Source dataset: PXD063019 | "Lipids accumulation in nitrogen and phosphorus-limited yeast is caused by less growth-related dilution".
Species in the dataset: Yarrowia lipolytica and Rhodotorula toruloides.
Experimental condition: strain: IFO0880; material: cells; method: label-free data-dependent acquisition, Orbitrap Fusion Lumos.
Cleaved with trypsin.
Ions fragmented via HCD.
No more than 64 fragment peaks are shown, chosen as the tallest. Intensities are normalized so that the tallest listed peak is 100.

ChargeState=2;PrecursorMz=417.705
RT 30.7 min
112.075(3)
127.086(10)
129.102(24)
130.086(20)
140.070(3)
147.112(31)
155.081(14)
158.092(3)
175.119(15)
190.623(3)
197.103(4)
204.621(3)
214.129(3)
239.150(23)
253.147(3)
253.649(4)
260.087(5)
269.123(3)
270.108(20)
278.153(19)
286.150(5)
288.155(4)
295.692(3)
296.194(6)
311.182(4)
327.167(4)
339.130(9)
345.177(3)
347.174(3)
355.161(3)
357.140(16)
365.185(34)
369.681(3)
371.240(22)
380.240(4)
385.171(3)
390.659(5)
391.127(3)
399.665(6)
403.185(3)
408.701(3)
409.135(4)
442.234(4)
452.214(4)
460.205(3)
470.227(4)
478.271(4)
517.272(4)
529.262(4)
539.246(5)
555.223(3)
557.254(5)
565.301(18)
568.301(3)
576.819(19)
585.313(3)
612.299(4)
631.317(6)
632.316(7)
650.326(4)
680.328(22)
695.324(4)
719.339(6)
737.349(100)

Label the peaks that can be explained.
- 147.112: y1 +K
- 278.153: y2 +M
- 365.185: y3 +S
- 478.271: y4 +I
- 565.301: y5 +S
- 680.328: y6 +D
- 737.349: y7 +G
- 155.081: b2 +PG
- 270.108: b3 +D
- 357.140: b4 +S
- 470.227: b5 +I
- 557.254: b6 +S
- 129.102: y1-H2O
- 130.086: y1-NH3
- 347.174: y3-H2O
- 719.339: y7-H2O
- 339.130: b4-H2O
- 452.214: b5-H2O
- 539.246: b6-H2O
- 127.086: a2
- 529.262: a6
- 408.701: parent-H2O++
- 260.087: internal GDS
- 288.155: internal SIS
- 403.185: internal DSIS

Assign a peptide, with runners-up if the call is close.
1. PGDSISMK (very high, 99%)

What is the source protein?
cytochrome-b5 reductase (RHTO0S_16e04874g, A0A061BEA0, Rhodotorula toruloides), residues 200 to 207; number of other genes with the same peptide: 1.

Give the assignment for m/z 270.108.
The ion b3 gives the peak at m/z 270.108; it corresponds to the first 3 residues (PGD), charge 1+.

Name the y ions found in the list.
y1, y2, y3, y4, y5, y6 and y7.